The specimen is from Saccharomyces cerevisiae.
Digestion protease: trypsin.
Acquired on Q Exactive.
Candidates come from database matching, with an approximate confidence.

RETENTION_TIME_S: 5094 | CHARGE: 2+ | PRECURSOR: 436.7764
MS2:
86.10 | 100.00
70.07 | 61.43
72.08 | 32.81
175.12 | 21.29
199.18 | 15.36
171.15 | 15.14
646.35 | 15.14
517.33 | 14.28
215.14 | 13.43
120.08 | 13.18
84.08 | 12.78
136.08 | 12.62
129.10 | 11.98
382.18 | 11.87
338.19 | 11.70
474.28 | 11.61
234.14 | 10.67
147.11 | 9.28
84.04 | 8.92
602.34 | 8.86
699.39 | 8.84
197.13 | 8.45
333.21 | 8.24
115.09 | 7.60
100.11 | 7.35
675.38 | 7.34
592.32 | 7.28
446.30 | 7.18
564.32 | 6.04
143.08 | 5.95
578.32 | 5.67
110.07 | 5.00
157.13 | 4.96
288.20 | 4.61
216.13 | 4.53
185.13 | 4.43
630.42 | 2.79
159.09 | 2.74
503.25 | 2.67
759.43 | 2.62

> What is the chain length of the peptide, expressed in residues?
Length: 8 residues.

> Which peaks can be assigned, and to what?
y1 +K 147.11
y2 +S 234.14
y3 +V 333.21
y4 +I 446.30
y5 +A 517.33
y6 +I 630.42
y1-H2O 129.10
y2-H2O 216.13
a2 215.14
imm(V) 72.08
imm(E-H2O) 84.04
imm(K-NH3) 84.08
imm(L/I) 86.10

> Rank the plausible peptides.
ELIAIVSK, very strong, 99%

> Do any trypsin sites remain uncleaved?
There are none.

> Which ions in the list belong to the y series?
y1, y2, y3, y4, y5 and y6.